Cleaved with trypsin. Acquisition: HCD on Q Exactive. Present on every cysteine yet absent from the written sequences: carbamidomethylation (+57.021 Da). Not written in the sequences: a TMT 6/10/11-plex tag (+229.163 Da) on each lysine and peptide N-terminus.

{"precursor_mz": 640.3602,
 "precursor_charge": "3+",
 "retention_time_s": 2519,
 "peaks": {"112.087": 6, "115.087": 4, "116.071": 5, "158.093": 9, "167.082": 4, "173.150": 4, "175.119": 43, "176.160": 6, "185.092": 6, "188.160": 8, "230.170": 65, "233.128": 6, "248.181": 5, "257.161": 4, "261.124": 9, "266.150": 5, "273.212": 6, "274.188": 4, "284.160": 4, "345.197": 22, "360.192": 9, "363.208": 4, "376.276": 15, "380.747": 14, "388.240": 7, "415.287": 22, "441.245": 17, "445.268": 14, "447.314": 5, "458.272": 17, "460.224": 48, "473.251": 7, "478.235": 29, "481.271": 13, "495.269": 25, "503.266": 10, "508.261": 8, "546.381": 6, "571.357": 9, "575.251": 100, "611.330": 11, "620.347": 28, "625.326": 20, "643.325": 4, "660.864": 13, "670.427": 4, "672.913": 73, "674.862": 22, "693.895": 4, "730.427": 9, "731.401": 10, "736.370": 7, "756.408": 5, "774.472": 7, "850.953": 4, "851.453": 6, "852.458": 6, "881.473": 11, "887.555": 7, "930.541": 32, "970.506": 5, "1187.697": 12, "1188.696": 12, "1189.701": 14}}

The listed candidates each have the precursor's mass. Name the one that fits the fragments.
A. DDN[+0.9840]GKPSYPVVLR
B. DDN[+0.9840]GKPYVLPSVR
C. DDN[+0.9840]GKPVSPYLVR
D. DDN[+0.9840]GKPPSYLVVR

Result: B, DDN[+0.9840]GKPYVLPSVR.

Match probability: 0.99
Fragment matches:
  175.119 y_1
  274.188 y_2
  458.272 y_4
  571.357 y_5
  670.427 y_6
  930.541 y_8
  672.913 y_10 2+
  730.427 y_11 2+
  345.197 b_1
  460.224 b_2
  575.251 b_3
  495.269 b_5 2+
  625.326 b_7 2+
  674.862 b_8 2+
  731.401 b_9 2+
  158.093 y_1-NH3
  257.161 y_2-NH3
  441.245 y_4-NH3
  167.082 int. PS-H2O
  185.092 int. PS
  233.128 int. PY-CO
  261.124 int. PY
  266.150 int. PSV-H2O
  284.160 int. PSV
  360.192 int. PYV
  415.287 int. GK
  112.087 imm R-NH3
  230.170 intact tag